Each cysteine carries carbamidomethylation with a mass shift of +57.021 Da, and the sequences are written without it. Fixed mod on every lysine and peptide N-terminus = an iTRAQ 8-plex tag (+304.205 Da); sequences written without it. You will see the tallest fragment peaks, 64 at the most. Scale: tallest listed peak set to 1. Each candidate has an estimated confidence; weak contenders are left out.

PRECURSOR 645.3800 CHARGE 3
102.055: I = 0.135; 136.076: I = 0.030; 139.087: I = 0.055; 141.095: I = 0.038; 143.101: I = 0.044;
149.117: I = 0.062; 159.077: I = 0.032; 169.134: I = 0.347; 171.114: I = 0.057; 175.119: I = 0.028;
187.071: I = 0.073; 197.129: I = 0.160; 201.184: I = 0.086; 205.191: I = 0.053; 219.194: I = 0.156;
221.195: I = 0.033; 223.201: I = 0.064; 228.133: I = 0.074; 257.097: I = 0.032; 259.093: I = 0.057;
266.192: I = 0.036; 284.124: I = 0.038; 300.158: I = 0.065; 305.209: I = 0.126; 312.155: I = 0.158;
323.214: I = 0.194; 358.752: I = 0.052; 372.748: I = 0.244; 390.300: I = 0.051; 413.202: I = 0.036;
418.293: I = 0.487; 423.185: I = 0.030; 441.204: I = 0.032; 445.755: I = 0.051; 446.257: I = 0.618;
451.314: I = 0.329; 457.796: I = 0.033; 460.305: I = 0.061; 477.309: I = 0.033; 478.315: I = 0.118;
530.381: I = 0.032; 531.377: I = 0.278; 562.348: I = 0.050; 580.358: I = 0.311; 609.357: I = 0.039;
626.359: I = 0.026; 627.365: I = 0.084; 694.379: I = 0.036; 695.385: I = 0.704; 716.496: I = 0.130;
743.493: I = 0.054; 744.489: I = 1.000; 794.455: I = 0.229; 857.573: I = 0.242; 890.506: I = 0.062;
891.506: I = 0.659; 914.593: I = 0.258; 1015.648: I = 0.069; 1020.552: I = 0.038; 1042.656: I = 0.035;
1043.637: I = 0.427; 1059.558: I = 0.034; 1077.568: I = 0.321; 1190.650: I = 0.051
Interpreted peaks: 744.489 = b(4), 695.385 = y(3), 891.506 = y(5), 446.257 = y(5)++, 418.293 = b(1), 1043.637 = b(7), 169.134 = int PV-CO, 451.314 = y(1), 1077.568 = y(7), 580.358 = y(2), 531.377 = b(2), 914.593 = b(6), 857.573 = b(5), 794.455 = y(4), 197.129 = int PV, 312.155 = int PVD, 102.055 = imm E, 716.496 = a(4), 305.209 = tag ion, 228.133 = int IN, 187.071 = int GE, 1015.648 = a(7), 171.114 = int IG, 390.300 = a(1), 1190.650 = y(8), 562.348 = y(2)-H2O, 1020.552 = y(6), 284.124 = int GEP, 1059.558 = y(7)-H2O, 159.077 = int GE-CO
Best hit: IINVIGEPVDEK
Match probability: 99%
Other possibilities: none
Chemical formula: C73[13C]14H148N20[15N]2O26
Calculated mass: 1933.1346 Da
Cleavages seen: 10 of 11
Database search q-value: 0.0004
Neutral mass: 1933.118 Da
Residues whose order the peaks leave open: N3-V4

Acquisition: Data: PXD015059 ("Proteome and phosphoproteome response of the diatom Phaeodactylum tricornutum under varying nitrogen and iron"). Origin (species): Phaeodactylum tricornutum. The sample: material: cells. Protease used: trypsin. Measured on LTQ Orbitrap Velos.